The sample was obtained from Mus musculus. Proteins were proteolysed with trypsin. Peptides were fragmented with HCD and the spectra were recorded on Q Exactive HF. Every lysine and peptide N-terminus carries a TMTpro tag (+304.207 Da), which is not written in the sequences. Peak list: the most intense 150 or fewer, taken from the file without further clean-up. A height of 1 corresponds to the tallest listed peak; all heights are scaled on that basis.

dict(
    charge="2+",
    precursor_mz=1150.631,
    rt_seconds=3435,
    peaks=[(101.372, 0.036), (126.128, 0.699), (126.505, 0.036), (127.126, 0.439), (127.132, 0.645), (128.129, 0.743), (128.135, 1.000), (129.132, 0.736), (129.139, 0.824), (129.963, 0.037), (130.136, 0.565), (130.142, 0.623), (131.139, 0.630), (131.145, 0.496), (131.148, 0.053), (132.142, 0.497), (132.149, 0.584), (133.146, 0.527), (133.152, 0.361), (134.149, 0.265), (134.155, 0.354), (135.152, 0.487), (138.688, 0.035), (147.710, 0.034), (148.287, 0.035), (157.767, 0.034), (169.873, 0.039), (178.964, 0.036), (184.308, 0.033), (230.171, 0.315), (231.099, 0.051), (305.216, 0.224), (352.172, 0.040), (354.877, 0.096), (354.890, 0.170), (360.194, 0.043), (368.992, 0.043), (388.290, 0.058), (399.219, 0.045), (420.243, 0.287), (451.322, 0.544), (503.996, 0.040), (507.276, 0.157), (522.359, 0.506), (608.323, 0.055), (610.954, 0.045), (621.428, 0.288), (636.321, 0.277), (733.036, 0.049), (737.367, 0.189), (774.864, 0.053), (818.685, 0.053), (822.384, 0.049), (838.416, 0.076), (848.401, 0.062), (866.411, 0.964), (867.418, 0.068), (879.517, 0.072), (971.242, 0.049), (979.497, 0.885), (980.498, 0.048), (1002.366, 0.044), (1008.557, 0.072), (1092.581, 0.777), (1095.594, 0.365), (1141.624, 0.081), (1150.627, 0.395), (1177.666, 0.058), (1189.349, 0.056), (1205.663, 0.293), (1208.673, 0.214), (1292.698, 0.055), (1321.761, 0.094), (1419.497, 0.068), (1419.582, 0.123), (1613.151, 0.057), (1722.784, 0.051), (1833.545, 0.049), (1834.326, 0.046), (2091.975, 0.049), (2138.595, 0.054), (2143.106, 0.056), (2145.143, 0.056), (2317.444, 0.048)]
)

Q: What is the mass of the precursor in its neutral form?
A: M = (m/z − 1.00728) × 2 = 2299.247 Da.

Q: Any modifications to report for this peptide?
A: No.

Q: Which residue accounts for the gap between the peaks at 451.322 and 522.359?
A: The two peaks differ by 71.037; this matches alanine (A), residue mass 71.037.

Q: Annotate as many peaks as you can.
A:
m/z 451.32: y(1) +K
m/z 522.36: y(2) +A
m/z 621.43: y(3) +V
m/z 879.52: y(5) +EE
m/z 1008.56: y(6) +E
m/z 1095.59: y(7) +S
m/z 1208.67: y(8) +L
m/z 1321.76: y(9) +L
m/z 420.24: b(1) +D
m/z 507.28: b(2) +S
m/z 636.32: b(3) +E
m/z 737.37: b(4) +T
m/z 866.41: b(5) +E
m/z 979.50: b(6) +L
m/z 1092.58: b(7) +L
m/z 1205.66: b(8) +L
m/z 1292.70: b(9) +S
m/z 848.40: b(5)-H2O
m/z 608.32: a(3)
m/z 838.42: a(5)
m/z 1177.67: a(8)
m/z 1141.62: p-H2O++
m/z 1150.63: p++
m/z 231.10: internal ET
m/z 305.22: intact tag
m/z 126.13: tag reporter
m/z 127.13: tag reporter
m/z 127.13: tag reporter
m/z 128.13: tag reporter
m/z 128.14: tag reporter
m/z 129.13: tag reporter
m/z 129.14: tag reporter
m/z 130.14: tag reporter
m/z 130.14: tag reporter
m/z 131.14: tag reporter
m/z 131.15: tag reporter
m/z 131.15: tag reporter
m/z 132.14: tag reporter
m/z 132.15: tag reporter
m/z 133.15: tag reporter
m/z 133.15: tag reporter
m/z 134.15: tag reporter
m/z 134.16: tag reporter
m/z 135.15: tag reporter
m/z 867.42: b(5) 13C
m/z 980.50: b(6) 13C

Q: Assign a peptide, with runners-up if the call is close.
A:
1) DSETELLLSEEEVAK (confidence 99%)

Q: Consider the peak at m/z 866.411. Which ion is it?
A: The m/z 866.411 peak is b(5), meaning the first 5 residues (DSETE), charge 1+.

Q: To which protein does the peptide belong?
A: Phosphopantothenate--cysteine ligase (Ppcs, Q8VDG5), residues 273 to 287.